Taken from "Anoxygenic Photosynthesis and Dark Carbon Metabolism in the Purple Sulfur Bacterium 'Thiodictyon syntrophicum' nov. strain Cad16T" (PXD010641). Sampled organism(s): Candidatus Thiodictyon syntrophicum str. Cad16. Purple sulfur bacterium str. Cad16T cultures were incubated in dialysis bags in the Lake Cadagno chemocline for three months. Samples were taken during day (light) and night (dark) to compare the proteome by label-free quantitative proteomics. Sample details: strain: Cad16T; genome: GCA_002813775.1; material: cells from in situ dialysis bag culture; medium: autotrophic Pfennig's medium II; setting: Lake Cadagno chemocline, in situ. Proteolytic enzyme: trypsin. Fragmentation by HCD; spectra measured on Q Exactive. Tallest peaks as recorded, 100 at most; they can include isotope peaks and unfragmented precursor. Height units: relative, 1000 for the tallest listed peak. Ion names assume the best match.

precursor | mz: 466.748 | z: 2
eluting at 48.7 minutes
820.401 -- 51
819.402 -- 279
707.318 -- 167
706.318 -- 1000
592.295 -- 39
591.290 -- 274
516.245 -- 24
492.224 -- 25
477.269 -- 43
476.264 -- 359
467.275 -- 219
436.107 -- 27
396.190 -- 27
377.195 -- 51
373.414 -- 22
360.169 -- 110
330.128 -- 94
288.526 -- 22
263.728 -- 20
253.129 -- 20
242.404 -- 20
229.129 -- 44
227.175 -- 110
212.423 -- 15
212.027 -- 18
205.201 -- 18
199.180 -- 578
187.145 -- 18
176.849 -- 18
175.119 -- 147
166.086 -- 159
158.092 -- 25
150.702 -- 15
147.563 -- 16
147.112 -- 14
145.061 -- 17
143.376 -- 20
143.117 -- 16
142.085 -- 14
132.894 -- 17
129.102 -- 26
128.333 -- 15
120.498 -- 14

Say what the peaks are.
y1 +R (175.119); y3 +MA (377.195); y4 +V (476.264); y5 +D (591.290); y6 +D (706.318); y7 +L (819.402); b2 +LL (227.175); y1-NH3 (158.092); y2-NH3 (229.129); y3-NH3 (360.169); a2 (199.180); internal DDV (330.128); y4 isotope (477.269); y5 isotope (592.295); y6 isotope (707.318); y7 isotope (820.401)

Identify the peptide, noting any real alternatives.
LLDDVMAR 0.99

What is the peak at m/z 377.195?
At m/z 377.195 the ion is y3, which denotes the last 3 residues (MAR), charge 1+.

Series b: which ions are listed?
b2.

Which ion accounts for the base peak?
m/z 706.318 is identified as y6, representing the last 6 residues (DDVMAR), charge 1+.

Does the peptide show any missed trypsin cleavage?
Missed sites: 0.